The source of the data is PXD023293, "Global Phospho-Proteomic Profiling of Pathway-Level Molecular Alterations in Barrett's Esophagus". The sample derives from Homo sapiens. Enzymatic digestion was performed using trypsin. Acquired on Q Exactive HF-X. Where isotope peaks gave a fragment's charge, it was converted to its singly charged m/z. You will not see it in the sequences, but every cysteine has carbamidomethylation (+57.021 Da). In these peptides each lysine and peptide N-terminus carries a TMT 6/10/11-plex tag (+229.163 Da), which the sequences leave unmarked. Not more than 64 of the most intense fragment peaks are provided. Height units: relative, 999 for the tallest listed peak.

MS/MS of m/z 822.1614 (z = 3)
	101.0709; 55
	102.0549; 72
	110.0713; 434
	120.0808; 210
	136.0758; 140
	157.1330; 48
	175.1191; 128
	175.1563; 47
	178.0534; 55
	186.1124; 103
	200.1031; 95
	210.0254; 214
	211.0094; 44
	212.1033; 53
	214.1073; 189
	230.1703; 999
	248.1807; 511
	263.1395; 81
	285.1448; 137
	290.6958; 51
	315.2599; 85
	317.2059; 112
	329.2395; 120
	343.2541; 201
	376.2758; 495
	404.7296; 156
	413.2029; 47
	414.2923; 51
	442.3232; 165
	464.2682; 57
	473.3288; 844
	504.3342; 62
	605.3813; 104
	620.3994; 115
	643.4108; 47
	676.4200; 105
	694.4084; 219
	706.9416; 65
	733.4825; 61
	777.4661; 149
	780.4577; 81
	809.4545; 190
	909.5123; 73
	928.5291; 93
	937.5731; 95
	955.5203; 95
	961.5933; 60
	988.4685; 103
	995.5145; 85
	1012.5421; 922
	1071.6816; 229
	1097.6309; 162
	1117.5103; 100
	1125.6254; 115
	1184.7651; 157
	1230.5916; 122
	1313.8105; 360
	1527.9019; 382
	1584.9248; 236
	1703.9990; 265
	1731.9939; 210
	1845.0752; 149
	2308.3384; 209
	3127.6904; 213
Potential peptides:
#1 IIEKEIEVDGFLFPK [0.99]
Mods: only the fixed ones | Formula: C109[13C]12H193N20[15N]3O30 | Calculated mass: 2463.4597 Da | Error: +1.1 ppm | Explained intensity: 45% | Bond coverage: 11 of 14 | Protein match: Sterol 26-hydroxylase, mitochondrial (CYP27A1, Q02318) | Protein positions: 406-420 | Precursor neutral mass: 2463.462 Da
Labelled peaks:
- 230.17: whole tag
- 473.33: y2
- 376.28: y1
- 1527.90: b9
- 1313.81: b7
- 1704.00: a11
- 1584.92: b10
- 1071.68: b5
- 120.08: imm. F
- 1731.99: b11
- 343.25: b1
- 1184.77: b6
- 1845.08: b12
- 620.40: y3
- 937.57: y6
- 315.26: a1
- 102.05: imm. E
- 706.94: b8^2+
- 733.48: y4